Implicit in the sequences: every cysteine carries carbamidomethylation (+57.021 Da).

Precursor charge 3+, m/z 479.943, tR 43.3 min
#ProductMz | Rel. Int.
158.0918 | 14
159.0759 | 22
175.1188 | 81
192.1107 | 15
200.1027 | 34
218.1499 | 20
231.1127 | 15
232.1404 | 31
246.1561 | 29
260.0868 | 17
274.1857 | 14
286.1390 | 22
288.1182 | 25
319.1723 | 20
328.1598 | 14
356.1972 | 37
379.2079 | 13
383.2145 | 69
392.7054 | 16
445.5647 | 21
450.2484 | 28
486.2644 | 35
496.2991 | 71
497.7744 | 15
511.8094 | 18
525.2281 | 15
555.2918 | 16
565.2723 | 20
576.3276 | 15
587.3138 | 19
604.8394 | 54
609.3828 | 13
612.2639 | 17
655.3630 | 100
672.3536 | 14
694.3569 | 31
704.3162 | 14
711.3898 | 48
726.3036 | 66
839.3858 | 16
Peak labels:
  158.0918 y1-NH3
  175.1188 y1
  232.1404 y2
  286.1390 int GEV
  288.1182 int TGE
  356.1972 y6^2
  511.8094 y9^2
  576.3276 y10^2
  604.8394 y11^2
  655.3630 y12^2
  694.3569 y6-NH3
  711.3898 y6
Match: KTGEVLVPPREGR
Estimated probability: 99%
Modifications: none
Molecular formula: C62H108N20O19
Intensity explained: 41%
Protein match: DUF1989 domain-containing protein (SPO0365, Q5LXE3)
Protein positions: 46-58
Organism: Ruegeria pomeroyi
Residues the ladder does not order: V5-V7, P8-E11

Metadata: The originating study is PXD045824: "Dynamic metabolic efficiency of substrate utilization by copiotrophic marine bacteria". The study's record names Alteromonas macleodii and Ruegeria pomeroyi DSS-3. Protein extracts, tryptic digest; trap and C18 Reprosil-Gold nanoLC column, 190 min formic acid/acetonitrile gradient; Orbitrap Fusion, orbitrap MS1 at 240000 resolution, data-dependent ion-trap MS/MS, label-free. The sample: strain: DSS-3; material: cells; medium: acetate. The protein sample was treated with trypsin for digestion. Measured on Orbitrap Fusion.